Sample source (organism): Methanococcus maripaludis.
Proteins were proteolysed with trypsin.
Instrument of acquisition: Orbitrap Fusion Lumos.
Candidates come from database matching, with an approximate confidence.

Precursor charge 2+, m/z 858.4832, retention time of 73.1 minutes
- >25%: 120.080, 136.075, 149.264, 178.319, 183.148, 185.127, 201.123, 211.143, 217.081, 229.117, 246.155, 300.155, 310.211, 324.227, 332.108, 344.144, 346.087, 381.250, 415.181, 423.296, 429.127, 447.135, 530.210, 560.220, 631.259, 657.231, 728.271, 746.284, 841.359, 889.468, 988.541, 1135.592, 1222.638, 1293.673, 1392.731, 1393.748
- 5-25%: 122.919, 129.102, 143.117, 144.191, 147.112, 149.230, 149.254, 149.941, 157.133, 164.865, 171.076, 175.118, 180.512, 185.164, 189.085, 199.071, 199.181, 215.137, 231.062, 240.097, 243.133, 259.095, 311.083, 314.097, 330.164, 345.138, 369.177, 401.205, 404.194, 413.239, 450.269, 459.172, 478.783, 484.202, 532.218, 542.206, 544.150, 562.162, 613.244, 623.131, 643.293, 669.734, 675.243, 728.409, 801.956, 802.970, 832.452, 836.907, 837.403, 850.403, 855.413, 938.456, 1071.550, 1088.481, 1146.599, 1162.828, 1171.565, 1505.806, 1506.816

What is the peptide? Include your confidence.
IPIVASFVGGTSVLEAR, probability 99%

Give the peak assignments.
mz,ion
175.118,y1 +R
246.155,y2 +A
832.452,y8
889.468,y9 +G
988.541,y10 +V
1135.592,y11 +F
1222.638,y12 +S
1293.673,y13 +A
1392.731,y14 +V
1505.806,y15 +I
801.956,y16^2 +P
211.143,b2 +IP
324.227,b3 +I
423.296,b4 +V
183.148,a2
310.211,int PIV
381.250,int PIVA
413.239,int VLEA
120.080,immonium F
1506.816,y15 isotope

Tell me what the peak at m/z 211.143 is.
The peak at m/z 211.143 is b2: the first 2 residues (IP), charge 1+.

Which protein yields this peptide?
acetate--CoA ligase (ADP-forming) (HNP90_001290, A0A7J9PLP4), residues 408 to 424; it is shared, with other genes numbering 10.

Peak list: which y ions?
y1, y2, y8, y9, y10, y11, y12, y13, y14, y15 and y16.

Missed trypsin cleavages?
No site was missed.